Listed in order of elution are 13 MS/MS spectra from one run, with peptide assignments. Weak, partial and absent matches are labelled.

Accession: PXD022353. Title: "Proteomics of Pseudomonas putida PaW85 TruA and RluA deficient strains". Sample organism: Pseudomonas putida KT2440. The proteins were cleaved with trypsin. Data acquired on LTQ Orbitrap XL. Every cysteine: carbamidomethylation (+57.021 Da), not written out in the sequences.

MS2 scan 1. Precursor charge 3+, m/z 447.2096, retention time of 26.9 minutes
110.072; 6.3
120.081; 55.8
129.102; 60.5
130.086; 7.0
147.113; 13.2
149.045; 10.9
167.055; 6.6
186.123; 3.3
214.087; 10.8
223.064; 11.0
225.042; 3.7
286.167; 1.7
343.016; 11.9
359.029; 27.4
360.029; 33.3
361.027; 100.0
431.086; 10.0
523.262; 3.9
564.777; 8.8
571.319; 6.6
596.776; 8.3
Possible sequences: unknown

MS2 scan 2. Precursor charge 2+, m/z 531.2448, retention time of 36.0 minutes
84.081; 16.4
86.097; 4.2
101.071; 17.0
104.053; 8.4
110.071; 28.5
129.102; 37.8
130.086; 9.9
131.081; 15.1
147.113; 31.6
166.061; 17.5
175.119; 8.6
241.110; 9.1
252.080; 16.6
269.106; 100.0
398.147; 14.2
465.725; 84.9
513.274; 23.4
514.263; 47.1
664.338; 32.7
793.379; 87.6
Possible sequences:
- MHEQYTPR - highly likely
Molecular formula: C45H68N14O14S; Mass error: -0.9 ppm
Assignments: Q immonium = 101.071 | M immonium = 104.053 | H immonium = 110.071 | y1 = 175.119 | a2 = 241.110 | b2 = 269.106 | b3 = 398.147 | y7(2+) = 465.725 | y5 = 664.338 | y6 = 793.379

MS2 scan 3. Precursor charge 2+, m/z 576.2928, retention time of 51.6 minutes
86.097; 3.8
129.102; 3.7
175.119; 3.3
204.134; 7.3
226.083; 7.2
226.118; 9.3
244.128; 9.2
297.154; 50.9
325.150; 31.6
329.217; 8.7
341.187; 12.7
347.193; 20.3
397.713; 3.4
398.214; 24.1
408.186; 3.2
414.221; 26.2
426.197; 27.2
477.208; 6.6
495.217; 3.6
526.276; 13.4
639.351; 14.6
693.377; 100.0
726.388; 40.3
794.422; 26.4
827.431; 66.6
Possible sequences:
- [Acetyl]-PANTSSTLYR - less likely
Assignments: L/I immonium = 86.097 | y1 = 175.119 | a3 = 297.154 | b3 = 325.150 | b4-18 = 408.186 | y7(2+) = 414.221 | b4 = 426.197 | b5-18 = 495.217 | y5 = 639.351 | y6 = 726.388 | y7 = 827.431

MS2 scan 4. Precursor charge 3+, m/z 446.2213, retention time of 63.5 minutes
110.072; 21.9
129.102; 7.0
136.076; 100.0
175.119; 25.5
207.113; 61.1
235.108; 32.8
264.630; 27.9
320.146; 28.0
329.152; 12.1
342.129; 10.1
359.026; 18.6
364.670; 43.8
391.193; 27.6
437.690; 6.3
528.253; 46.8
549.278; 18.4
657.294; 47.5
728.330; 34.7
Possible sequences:
- GDRAGAERWYR - more likely than not
Assignments: Y immonium = 136.076 | y1 = 175.119 | b6(2+) = 264.630 | b7-18(2+) = 320.146 | b6 = 528.253 | b7 = 657.294

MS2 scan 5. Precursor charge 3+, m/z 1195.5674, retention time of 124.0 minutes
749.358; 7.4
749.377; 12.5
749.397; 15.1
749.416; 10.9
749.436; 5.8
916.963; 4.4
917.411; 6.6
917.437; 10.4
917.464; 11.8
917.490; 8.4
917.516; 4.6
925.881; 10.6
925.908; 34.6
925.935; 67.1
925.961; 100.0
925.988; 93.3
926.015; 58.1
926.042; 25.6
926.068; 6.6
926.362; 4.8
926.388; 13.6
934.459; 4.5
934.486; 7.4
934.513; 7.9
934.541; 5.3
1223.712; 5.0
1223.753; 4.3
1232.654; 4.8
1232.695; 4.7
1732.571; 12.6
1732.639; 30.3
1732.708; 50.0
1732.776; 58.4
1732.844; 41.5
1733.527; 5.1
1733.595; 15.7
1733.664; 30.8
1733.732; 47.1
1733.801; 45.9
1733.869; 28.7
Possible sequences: unknown

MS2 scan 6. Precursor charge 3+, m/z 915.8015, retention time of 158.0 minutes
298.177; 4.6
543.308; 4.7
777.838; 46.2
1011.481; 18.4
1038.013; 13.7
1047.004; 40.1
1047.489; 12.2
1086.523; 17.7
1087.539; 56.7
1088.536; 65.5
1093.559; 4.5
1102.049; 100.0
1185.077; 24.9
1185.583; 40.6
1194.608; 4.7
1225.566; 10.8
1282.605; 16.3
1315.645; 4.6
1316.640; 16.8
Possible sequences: none found

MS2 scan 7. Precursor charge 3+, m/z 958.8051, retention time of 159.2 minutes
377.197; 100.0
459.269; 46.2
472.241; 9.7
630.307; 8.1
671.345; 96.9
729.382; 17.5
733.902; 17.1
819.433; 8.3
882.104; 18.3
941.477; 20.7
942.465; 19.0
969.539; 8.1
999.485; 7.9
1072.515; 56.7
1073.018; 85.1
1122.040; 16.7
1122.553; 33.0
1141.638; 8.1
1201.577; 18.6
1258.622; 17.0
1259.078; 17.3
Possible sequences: no reliable match

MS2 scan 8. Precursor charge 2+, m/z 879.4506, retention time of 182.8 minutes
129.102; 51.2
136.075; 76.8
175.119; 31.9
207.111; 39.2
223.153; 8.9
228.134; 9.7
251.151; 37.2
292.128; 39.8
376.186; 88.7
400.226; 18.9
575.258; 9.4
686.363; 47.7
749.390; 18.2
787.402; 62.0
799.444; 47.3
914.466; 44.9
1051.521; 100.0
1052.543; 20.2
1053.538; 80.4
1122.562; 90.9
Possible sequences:
- FLDFLAHDIATNPQR - almost certain
Molecular formula: C80H120N22O23; Mass error: -1.7 ppm
Assignments: y1 = 175.119 | b3 = 376.186 | y3 = 400.226 | y6 = 686.363 | y13(2+) = 749.390 | y7 = 799.444 | y8 = 914.466 | y9 = 1051.521 | y10 = 1122.562

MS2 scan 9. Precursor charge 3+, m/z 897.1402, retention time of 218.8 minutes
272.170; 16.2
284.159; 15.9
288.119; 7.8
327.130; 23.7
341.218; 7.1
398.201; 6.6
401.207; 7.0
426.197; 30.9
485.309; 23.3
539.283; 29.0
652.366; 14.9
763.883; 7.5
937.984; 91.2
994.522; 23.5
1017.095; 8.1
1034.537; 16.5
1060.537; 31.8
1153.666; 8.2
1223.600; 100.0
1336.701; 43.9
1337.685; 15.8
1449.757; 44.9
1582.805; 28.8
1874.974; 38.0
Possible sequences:
- STIGETLLPDNVLIYYSGHNEIIK - highly likely
Molecular formula: C122H193N29O39; Mass error: -0.8 ppm
Assignments: b3-18 = 284.159 | internal-GET = 288.119 | internal-YY = 327.130 | internal-PDNV = 426.197 | internal-PDNVL = 539.283 | internal-PDNVLI = 652.366 | y16(2+) = 937.984 | y17(2+) = 994.522 | y9 = 1060.537 | y10 = 1223.600 | y12 = 1449.757 | y16 = 1874.974

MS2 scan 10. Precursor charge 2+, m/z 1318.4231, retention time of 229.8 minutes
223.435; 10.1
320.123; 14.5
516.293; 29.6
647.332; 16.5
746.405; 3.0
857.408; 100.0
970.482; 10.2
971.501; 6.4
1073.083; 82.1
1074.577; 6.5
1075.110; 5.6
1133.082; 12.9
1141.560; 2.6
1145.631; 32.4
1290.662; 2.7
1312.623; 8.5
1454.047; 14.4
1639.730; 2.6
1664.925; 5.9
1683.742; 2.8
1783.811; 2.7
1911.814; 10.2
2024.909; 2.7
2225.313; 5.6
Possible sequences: no reliable match

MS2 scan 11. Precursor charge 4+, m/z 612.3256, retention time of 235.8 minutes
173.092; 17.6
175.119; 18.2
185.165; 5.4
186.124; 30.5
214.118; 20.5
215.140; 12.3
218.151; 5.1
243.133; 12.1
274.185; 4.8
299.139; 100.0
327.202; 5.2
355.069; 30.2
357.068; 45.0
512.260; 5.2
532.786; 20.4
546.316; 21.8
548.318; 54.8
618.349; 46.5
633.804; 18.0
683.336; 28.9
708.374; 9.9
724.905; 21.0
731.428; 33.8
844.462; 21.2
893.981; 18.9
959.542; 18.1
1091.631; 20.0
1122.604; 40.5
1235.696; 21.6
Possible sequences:
- IYLAAEFDPALLEGVLAEQVER - less likely
- QGETLVQELIAAEYGVSRMPVR - less likely
Different peptides fit this precursor.
Assignments under the best match: y1 = 175.119 | y7 = 844.462

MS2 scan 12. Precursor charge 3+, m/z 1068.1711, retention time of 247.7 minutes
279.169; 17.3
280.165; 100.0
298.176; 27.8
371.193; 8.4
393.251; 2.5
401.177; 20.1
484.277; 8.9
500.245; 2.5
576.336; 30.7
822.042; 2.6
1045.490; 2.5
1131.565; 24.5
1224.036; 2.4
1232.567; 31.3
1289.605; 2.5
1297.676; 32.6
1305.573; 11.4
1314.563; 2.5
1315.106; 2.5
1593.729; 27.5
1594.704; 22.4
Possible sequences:
- TNNAVQQNGYNDDGNEVRVFVEYPISIF - about even
Assignments: y2 = 279.169 | internal-PIS-18 = 280.165 | internal-PIS = 298.176 | b4 = 401.177 | b5 = 500.245 | y5 = 576.336 | b22-17(2+) = 1224.036 | b22(2+) = 1232.567 | b23-17(2+) = 1305.573

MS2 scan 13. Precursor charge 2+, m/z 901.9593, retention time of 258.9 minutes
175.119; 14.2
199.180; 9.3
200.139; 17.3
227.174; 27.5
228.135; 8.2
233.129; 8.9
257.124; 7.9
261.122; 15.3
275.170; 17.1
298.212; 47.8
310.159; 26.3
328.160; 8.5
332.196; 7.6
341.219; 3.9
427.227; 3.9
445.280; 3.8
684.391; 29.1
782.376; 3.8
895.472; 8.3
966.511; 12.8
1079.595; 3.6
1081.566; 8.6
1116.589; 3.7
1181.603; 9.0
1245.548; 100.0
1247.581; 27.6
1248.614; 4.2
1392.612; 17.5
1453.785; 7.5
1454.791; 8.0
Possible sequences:
- LLALFPAVMCYWYR - highly likely
Molecular formula: C88H127N19O18S2; Mass error: -0.4 ppm
Assignments: y1 = 175.119 | a2 = 199.180 | b2 = 227.174 | b3 = 298.212 | internal-ALF = 332.196 | internal-LALF = 445.280 | b10 = 1116.589 | y9 = 1245.548 | y10 = 1392.612